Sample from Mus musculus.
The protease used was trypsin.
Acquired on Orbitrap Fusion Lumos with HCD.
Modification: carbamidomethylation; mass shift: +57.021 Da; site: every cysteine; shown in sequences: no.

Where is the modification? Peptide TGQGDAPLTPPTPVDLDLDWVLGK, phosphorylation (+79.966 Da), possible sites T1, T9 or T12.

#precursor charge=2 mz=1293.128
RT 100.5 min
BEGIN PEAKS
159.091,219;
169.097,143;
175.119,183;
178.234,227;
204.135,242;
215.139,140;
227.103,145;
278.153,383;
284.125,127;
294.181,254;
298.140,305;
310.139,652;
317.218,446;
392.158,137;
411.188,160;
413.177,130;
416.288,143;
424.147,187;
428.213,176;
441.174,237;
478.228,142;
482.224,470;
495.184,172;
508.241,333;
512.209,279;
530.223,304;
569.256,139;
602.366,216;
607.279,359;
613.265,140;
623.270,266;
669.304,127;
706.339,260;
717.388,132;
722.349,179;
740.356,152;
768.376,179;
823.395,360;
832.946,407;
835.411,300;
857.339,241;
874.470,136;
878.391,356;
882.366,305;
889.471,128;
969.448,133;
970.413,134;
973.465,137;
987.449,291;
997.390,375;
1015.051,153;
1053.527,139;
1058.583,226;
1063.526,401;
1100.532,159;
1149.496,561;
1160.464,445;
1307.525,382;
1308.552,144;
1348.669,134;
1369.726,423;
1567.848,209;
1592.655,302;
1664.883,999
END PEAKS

So it is T9: TGQGDAPLT[Phospho]PPTPVDLDLDWVLGK. Take y15++ at 832.946, y14 at 1567.848 and y15 at 1664.883: this evidence fits T9 and not T12. A fit to b6 at 530.223 and b8 at 740.356 is obtained with T9 and not with T1.

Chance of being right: 0.98
Peaks accounted for: {"immonium W": 159.091, "y2": 204.135, "internal DAP": 284.125, "y3": 317.218, "internal PLT[Phospho]": 392.158, "y4": 416.288, "b5-H2O": 441.174, "b6-H2O": 512.209, "b6": 530.223, "y5": 602.366, "y6": 717.388, "b8-H2O": 722.349, "b8": 740.356, "b9-H3PO4": 823.395, "y15++": 832.946, "y16-H3PO4++": 874.470, "y19-H3PO4++": 1015.051, "y9": 1058.583, "y12": 1369.726, "y14": 1567.848, "y15": 1664.883}